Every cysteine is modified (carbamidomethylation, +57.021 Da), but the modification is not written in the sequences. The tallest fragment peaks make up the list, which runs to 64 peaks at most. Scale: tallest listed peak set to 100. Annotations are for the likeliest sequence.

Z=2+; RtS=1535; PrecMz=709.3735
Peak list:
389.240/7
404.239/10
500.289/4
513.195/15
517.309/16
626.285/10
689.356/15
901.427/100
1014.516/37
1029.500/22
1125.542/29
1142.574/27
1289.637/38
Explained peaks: 389.24: y_3; 500.29: b_4-NH3; 513.20: int. PDNAD; 517.31: b_4; 689.36: y_6; 901.43: y_8; 1014.52: y_9; 1029.50: b_9; 1125.54: b_10-NH3; 1142.57: b_10; 1289.64: y_11
Top hit: KFQLPDNADLEK
Estimated confidence: very high
Mods: none
Calculated monoisotopic mass: 1416.7249 Da
Matched intensity: 94%
Bonds covered: 6 of 11
Precursor neutral mass: 1416.732 Da
Order not fixed by the main ion series: F2-Q3, P5-D6, N7-D9, E11-K12

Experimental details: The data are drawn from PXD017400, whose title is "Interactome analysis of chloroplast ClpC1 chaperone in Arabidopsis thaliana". Taxon: Arabidopsis thaliana. Sample details: material: rosette leaf, StrepTactin affinity eluate. Digested with trypsin. Instrument | Q Exactive.